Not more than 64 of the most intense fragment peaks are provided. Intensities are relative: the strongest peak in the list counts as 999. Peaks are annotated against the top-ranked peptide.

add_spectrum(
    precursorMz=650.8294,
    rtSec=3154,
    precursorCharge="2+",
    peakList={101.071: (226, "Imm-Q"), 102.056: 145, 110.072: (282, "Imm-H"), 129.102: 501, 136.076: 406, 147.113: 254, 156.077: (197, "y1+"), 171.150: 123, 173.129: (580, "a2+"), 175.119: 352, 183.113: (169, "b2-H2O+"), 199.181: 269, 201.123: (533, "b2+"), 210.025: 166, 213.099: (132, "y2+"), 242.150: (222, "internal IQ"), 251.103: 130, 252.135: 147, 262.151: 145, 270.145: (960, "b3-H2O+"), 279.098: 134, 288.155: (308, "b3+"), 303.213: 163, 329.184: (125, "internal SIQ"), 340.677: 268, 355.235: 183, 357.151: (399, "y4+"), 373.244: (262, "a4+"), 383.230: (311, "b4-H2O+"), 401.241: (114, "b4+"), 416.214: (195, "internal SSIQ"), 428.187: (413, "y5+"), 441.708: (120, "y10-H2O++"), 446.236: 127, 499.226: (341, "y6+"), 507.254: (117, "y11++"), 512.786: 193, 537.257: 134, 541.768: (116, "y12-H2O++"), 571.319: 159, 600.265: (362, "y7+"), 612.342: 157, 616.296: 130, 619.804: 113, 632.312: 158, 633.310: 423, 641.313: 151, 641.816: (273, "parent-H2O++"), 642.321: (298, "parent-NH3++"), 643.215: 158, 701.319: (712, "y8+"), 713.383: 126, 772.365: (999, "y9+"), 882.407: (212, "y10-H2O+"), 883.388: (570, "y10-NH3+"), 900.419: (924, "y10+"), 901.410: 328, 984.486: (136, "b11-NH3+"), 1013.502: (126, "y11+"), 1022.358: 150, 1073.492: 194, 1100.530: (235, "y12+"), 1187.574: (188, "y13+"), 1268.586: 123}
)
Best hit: ISSIQATTAAGSGH 0.99
Chemical formula: C53H89N17O21
Calculated mass: 1299.6419 Da
Source protein: Transketolase (TKT, P29401)
Protein positions: 24-37
Taxon: Homo sapiens
Measured neutral mass: 1299.644 Da

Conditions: Organism of origin: Homo sapiens. Recorded for this sample: material: glioblastoma cell line cells. Fragmentation = HCD.